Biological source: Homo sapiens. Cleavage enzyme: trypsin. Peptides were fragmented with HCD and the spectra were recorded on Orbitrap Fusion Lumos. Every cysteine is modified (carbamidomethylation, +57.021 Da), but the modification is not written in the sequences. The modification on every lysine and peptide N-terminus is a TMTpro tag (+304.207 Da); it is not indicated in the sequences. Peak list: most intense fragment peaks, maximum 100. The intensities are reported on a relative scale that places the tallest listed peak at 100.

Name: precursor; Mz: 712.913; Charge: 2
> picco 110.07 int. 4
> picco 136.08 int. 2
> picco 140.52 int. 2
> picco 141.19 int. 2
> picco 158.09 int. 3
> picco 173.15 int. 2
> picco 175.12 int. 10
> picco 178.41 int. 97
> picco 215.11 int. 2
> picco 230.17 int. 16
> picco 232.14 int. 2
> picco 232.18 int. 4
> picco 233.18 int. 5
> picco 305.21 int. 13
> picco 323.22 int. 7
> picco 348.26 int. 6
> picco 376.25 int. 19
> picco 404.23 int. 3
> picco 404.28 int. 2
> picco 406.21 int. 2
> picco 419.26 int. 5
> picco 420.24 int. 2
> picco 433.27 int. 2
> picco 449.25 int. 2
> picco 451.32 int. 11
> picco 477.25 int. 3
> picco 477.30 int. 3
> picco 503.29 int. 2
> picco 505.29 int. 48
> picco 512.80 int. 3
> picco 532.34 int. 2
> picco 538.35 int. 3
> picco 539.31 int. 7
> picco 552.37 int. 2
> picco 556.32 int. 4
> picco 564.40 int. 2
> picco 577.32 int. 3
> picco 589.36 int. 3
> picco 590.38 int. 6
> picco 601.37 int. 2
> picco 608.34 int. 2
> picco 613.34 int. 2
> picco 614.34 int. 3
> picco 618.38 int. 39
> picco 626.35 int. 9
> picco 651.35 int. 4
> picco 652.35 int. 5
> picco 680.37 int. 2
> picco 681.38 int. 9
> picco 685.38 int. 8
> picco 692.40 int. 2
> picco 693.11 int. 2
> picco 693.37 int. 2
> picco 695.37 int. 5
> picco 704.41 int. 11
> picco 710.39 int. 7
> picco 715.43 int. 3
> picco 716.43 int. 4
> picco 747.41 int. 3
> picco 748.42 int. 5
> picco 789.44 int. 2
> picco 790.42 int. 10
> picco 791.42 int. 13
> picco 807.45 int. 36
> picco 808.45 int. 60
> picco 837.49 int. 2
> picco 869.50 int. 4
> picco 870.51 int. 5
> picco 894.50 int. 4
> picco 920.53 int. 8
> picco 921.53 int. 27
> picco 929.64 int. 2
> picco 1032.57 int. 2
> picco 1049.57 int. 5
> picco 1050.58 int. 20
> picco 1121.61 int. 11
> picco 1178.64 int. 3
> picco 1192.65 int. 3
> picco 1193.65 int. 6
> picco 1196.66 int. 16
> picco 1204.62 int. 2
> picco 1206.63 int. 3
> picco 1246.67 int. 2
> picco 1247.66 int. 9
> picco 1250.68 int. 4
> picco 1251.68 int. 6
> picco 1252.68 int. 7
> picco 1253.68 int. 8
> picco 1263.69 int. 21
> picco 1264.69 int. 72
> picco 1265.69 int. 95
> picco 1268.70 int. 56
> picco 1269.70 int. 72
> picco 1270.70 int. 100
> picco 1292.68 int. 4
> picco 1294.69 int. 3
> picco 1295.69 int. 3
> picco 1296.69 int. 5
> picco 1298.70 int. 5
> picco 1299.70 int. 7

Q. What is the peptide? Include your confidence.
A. AELPPGPGAVGR
Certainty: near certain, 99%

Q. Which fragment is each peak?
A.
mz,ion
505.29,b2
618.38,b3
807.45,y9
376.25,b1
305.21,intact tag
175.12,y1
790.42,y9-NH3
920.53,y10
710.39,y8
348.26,a1
590.38,a3
1049.57,y11
556.32,y6
869.50,b6
477.30,a2
715.43,b4
404.23,y9++
477.25,int(PPGPGA)
158.09,y1-NH3
613.34,y7
215.11,y2-NH3
693.37,y8-NH3
232.14,y2
406.21,int(PPGPG)

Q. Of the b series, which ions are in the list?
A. b1, b2, b3, b4 and b6.

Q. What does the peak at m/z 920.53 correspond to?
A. The ion at m/z 920.53 is y10, corresponding to the last 10 residues (LPPGPGAVGR), charge 1+.

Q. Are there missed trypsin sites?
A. It has none.

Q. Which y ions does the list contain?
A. y1, y2, y6, y7, y8, y9, y10 and y11.